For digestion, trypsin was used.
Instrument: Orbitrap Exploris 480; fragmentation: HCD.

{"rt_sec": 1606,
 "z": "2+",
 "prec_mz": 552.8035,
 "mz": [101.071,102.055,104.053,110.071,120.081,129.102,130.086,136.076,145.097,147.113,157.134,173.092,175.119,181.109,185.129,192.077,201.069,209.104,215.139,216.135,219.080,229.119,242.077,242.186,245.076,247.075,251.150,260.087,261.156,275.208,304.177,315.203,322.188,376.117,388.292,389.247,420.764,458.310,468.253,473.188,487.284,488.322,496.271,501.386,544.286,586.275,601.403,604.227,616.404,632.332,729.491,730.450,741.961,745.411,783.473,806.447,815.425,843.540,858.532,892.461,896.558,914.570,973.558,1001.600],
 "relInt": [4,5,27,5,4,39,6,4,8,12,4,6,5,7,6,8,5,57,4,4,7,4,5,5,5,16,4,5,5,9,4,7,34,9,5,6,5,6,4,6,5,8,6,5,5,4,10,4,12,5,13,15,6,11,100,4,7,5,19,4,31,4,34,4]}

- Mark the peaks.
  147.113	y1 +K
275.208	y2 +K
388.292	y3 +L
616.404	y5 +DI
729.491	y6 +L
858.532	y7 +E
973.558	y8 +D
487.284	y8^2
247.075	b2 +MD
376.117	b3 +E
604.227	b5 +LD
129.102	y1-18
130.086	y1-17
420.764	y7-18^2
219.080	a2
544.286	parent-17^2
473.188	internal DELD
102.055	E immonium
104.053	M immonium

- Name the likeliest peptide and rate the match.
  MDELDILKK
Conf.: 99%
Other possibilities: none
Likely co-fragmented peptide: AHLPVEGLIR/2 at m/z 552.83, with y1 175.119, b2 209.104, b3 322.188, y4 458.310, y7 783.473, y8 896.558